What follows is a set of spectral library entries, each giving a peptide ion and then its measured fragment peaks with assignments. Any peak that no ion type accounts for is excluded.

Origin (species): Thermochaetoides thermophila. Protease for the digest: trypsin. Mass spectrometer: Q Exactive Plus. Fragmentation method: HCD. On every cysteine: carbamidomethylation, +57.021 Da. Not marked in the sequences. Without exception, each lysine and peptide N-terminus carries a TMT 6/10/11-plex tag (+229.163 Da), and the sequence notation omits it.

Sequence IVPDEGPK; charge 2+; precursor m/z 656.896
```text
(230.170,39.6) cleaved tag
(315.258,16.4) a1
(343.253,50.1) b1
(376.274,10.0) y1
(414.326,7.7) a2
(436.239,2.9) y6²⁺
(442.321,61.9) b2
(473.327,13.4) y2
(485.773,3.3) y7²⁺
(530.349,21.5) y3
(641.381,4.2) y4-H2O
(647.892,4.0) precursor-H2O²⁺
(654.402,20.4) b4
(659.391,30.7) y4
(774.420,5.6) y5
(783.444,10.0) b5
(840.466,4.7) b6
(853.458,2.3) y6-H2O
(871.470,100.0) y6
(970.540,28.5) y7
```
Conf.: 99%

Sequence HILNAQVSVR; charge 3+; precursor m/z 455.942
```text
(110.071,38.0) imm H
(158.092,8.4) y1-NH3
(175.118,22.6) y1
(184.118,5.7) b1²⁺
(200.102,5.4) int(AQ)
(200.138,4.8) int(LN-CO)
(228.134,5.6) int(LN)
(230.169,24.9) cleaved tag
(240.659,5.0) b2²⁺
(297.201,6.0) b3²⁺
(339.233,10.2) a1
(344.191,6.2) y3-NH3
(354.222,21.0) b4²⁺
(361.218,25.3) y3
(367.228,100.0) b1
(389.741,12.4) b5²⁺
(445.259,4.3) b6-NH3²⁺
(452.317,6.2) a2
(460.286,41.9) y4
(480.312,67.2) b2
(571.318,12.8) y5-NH3
(588.345,22.0) y5
(593.396,17.5) b3
(659.383,24.4) y6
(707.442,11.4) b4
(756.398,7.8) y7-NH3
(773.425,35.5) y7
(778.473,6.7) b5
```
Conf.: 99%

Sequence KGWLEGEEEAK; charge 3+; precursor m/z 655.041
```text
(230.170,79.4) cleaved tag
(294.217,9.8) b1²⁺
(322.728,13.5) b2²⁺
(376.275,56.9) y1
(415.767,56.7) b3²⁺
(447.312,64.5) y2
(472.309,57.2) b4²⁺
(536.831,100.0) b5²⁺
(565.342,28.6) b6²⁺
(576.354,49.3) y3
(587.427,10.9) b1
(629.863,67.9) b7²⁺
(644.451,6.1) b2
(649.038,77.5) precursor-H2O³⁺
(687.387,7.6) y4-H2O
(694.383,63.8) b8²⁺
(705.397,53.1) y4
(758.906,61.2) b9²⁺
(794.424,25.6) b10²⁺
(802.533,9.2) a3
(830.529,14.0) b3
(834.440,21.1) y5
(891.461,87.5) y6
(943.609,11.7) b4
(1002.496,8.6) y7-H2O
(1020.504,42.7) y7
(1072.659,10.5) b5
(1133.589,18.3) y8
(1258.719,6.4) b7
(1376.683,7.2) y10
```
Conf.: 99%

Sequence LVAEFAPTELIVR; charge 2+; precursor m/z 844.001
```text
(120.080,55.1) imm F
(175.118,52.4) y1
(230.169,91.0) cleaved tag
(257.160,11.1) y2-NH3
(310.138,12.7) int(PTE-H2O)
(315.258,49.2) a1
(328.149,15.1) int(PTE)
(343.253,100.0) b1
(414.326,10.8) a2
(441.234,11.1) int(PTEL)
(442.321,66.1) b2
(500.354,29.0) y4
(513.358,32.4) b3
(614.405,13.3) a4
(642.400,54.1) b4
(653.384,33.6) int(PTELIV)
(761.476,9.5) a5
(789.470,52.0) b5
(810.466,8.8) y7-NH3
(827.498,43.4) y7
(860.506,93.3) b6
(898.533,36.2) y8
(1045.602,44.3) y9
(1174.646,28.9) y10
(1187.649,23.1) b9
(1245.681,66.4) y11
(1300.731,13.8) b10
(1344.750,57.9) y12
```
Conf.: 99%

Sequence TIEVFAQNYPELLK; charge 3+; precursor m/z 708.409
```text
(120.080,25.4) imm F
(136.075,33.2) imm Y
(199.107,7.4) int(PE-CO)
(200.103,7.2) int(AQ)
(227.102,15.1) int(PE)
(230.170,14.4) cleaved tag
(243.108,7.0) int(QN)
(314.145,2.8) int(AQN)
(331.217,2.8) b1
(340.185,7.6) int(PEL)
(376.275,46.8) y1
(414.772,12.3) y5²⁺
(444.300,3.9) b2
(489.359,33.3) y2
(573.343,22.5) b3
(602.443,27.4) y3
(644.418,3.6) a4
(672.412,61.8) b4
(713.474,2.9) y4-H2O
(731.485,18.0) y4
(791.488,3.9) a5
(801.467,3.0) b5-H2O
(819.480,48.8) b5
(828.538,100.0) y5
(890.518,32.2) b6
(991.609,5.3) y6
(1018.575,16.8) b7
(1104.629,3.2) a8
(1105.644,4.4) y7
(1115.600,2.7) b8-NH3
(1132.618,18.9) b8
(1267.685,2.9) a9
(1295.686,4.7) b9
```
Conf.: 99%

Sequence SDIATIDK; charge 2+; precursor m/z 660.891
```text
(230.170,63.7) cleaved tag
(289.207,4.5) a1
(317.201,15.3) b1
(376.274,100.0) y1
(432.228,77.9) b2
(491.301,24.0) y2
(517.317,5.4) a3
(545.312,31.2) b3
(588.353,3.3) a4
(604.384,15.4) y3
(616.349,33.1) b4
(651.886,36.4) precursor-H2O²⁺
(689.404,4.7) a5
(699.384,5.6) b5-H2O
(705.434,29.7) y4
(717.397,27.1) b5
(776.470,47.6) y5
(802.482,3.7) a6
(812.470,9.4) b6-H2O
(830.480,15.5) b6
(889.554,45.3) y6
(945.507,71.6) b7
(1004.580,17.0) y7
```
Conf.: 99%